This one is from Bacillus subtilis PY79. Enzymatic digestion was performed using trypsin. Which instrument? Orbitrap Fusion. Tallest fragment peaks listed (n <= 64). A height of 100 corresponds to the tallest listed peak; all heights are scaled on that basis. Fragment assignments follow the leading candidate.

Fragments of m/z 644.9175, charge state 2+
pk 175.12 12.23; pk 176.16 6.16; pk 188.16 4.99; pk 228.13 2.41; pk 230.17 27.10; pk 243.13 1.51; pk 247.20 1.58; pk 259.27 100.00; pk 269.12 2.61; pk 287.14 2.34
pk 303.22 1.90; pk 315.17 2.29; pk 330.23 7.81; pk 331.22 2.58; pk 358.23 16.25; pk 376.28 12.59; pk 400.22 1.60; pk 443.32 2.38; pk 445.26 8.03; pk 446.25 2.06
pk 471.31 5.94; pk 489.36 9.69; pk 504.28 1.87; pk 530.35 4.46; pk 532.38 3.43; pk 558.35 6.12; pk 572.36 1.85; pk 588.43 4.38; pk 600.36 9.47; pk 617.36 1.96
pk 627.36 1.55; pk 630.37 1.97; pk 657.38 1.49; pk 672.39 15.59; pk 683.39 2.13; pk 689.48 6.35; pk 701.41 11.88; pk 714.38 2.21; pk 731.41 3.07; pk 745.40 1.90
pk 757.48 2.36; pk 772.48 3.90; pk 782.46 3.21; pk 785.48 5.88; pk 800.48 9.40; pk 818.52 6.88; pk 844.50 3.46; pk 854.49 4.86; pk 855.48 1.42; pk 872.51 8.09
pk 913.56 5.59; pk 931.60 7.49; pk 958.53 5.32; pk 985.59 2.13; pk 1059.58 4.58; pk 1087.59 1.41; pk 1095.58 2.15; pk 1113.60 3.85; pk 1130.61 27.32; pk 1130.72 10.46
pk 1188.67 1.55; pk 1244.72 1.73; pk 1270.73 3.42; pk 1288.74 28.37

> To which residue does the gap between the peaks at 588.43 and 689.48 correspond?
The distance between the peaks is 101.05, which fits the residue mass of threonine (T), 101.05.

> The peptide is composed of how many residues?
7 residues in total.

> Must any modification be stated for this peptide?
Yes. To report: a TMT 6/10/11-plex tag on the N-terminus and a TMT 6/10/11-plex tag on K7.

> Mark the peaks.
y1+ = 376.28; y2+ = 489.36; y3+ = 588.43; y4+ = 689.48; y5+ = 818.52; y6+ = 931.60; b1+ = 358.23; b2+ = 471.31; b3+ = 600.36; b4+ = 701.41; b5+ = 800.48; b6+ = 913.56; b4-H2O+ = 683.39; b5-H2O+ = 782.46; a1+ = 330.23; a2+ = 443.32; a3+ = 572.36; a5+ = 772.48; cleaved tag = 230.17

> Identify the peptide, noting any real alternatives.
[TMT6plex]-QIETVIK[TMT6plex], probability 99%

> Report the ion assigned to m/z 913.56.
Ion b6+ is the peak at m/z 913.56: the first 6 residues (QIETVI), charge 1+.

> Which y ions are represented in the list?
y1, y2, y3, y4, y5 and y6.

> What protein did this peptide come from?
Probable NADH-dependent flavin oxidoreductase YqiG (yqiG, P54524), residues 338 to 344.